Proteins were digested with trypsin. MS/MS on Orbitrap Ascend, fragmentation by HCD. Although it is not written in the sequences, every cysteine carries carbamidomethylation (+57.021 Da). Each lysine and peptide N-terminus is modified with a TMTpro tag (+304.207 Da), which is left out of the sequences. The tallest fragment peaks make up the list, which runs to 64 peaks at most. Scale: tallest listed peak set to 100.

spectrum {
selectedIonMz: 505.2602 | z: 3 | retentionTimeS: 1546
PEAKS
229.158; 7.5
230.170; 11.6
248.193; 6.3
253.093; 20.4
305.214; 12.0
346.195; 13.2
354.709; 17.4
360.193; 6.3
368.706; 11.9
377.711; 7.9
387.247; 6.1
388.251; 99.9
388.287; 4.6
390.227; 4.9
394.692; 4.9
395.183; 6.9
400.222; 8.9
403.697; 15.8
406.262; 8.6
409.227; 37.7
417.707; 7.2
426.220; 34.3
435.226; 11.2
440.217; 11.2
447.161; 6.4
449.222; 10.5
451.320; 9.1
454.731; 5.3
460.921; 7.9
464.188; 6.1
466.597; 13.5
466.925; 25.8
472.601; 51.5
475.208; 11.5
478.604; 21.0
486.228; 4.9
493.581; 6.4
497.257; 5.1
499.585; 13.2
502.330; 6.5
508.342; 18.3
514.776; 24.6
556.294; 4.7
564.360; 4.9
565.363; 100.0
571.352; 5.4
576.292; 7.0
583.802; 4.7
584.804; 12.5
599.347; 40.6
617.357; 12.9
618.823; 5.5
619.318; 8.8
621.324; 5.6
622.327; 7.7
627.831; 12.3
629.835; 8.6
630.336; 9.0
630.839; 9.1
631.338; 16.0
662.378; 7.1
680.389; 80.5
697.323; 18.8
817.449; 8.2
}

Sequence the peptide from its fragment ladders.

Precursor at m/z 505.2602 and 3+, hence neutral mass 1512.759 Da.

y-ion ladder, read starting at the C-terminus, from H2O plus a proton (19.018):
y1 451.320: +432.302 = K(+304.21)
y2 508.342: +57.022 = G
y3 565.363: +57.021 = G
y4 680.389: +115.026 = D
y5 817.449: +137.060 = H
End of the y ladder to MH+: 696.32 = an unassigned stretch

b ladder as read from the N-terminus, with a proton (1.007) as the base:
b1 486.228: +485.221 = T(+79.97) with the terminal +304.21
b3 697.323: +211.095 = possibly N + P (order not shown)

From these steps alone: T(ph)<gap 211.095>HDGGK.

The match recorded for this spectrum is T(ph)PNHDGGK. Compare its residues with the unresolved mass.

PN accounts for the 211.095 gap (calc. 211.096).
Total: 1512.758 Da calculated, 1512.759 Da from the precursor.

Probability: 0.99
Annotation: 253.093 (int HD) | 305.214 (cleaved tag) | 368.706 (b4-H3PO4^2) | 400.222 (y5-H2O^2) | 409.227 (y5^2) | 426.220 (b5-H3PO4^2) | 451.320 (y1) | 454.731 (b6-H3PO4^2) | 464.188 (int PNHD) | 472.601 (prec-H3PO4^3) | 475.208 (b5^2) | 486.228 (b1) | 499.585 (prec-NH3^3) | 508.342 (y2) | 514.776 (y7^2) | 565.363 (y3) | 599.347 (b3-H3PO4) | 662.378 (y4-H2O) | 680.389 (y4) | 697.323 (b3) | 817.449 (y5)